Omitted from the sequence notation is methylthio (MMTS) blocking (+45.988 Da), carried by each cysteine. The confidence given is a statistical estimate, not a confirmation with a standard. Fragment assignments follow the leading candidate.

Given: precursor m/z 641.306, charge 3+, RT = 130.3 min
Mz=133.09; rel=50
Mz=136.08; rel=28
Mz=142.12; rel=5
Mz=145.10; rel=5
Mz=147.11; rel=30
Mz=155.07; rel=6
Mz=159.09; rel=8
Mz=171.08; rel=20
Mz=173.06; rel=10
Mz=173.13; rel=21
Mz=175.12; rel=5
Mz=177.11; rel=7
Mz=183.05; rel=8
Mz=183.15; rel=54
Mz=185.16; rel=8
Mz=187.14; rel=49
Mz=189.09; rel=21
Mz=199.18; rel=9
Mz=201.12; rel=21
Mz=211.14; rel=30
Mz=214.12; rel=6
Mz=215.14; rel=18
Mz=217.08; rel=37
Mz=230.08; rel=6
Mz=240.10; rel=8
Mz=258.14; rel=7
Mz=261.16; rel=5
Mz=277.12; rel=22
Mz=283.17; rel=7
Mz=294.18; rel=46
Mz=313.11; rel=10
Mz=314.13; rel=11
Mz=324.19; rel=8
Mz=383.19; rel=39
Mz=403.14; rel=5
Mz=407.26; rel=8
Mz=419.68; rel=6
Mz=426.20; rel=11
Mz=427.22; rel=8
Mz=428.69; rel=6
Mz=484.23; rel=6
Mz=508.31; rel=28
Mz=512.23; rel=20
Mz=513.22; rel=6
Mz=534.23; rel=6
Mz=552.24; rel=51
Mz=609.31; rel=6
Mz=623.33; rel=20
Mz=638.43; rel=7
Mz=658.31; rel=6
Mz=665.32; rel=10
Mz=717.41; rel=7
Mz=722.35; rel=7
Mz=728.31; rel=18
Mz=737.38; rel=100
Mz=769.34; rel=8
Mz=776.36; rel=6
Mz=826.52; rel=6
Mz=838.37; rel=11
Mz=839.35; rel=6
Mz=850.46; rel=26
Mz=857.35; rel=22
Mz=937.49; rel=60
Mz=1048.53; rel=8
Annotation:
  737.38 y6
  937.49 y8
  183.15 PI-CO internal
  187.14 TI-CO internal
  294.18 y2
  383.19 DPIG internal
  217.08 b2
  147.11 y1
  211.14 PI internal
  508.31 y4
  850.46 y7
  857.35 b8
  173.13 SI-CO internal
  189.09 a2
  201.12 SI internal
  512.23 PIGDE internal
  623.33 y5
  215.14 TI internal
  728.31 b7
  314.13 b3
  173.06 GD internal
  1048.53 y9-NH3
  427.22 b4
  407.26 y3
  484.23 b5
  839.35 b8-H2O
  230.08 ND internal
  261.16 IF internal
Suggested sequence: TDPIGDEEQSINDTIFK [high, 99%]
Modified residues: none; Formula: C82H128N20O33; Monoisotopic mass: 1920.8953 Da; Bond coverage: 14 of 16; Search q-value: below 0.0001

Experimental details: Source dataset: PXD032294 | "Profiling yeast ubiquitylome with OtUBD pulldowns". Taxonomy: Saccharomyces cerevisiae. Peptides were generated by digestion with trypsin. Instrument used: Q Exactive.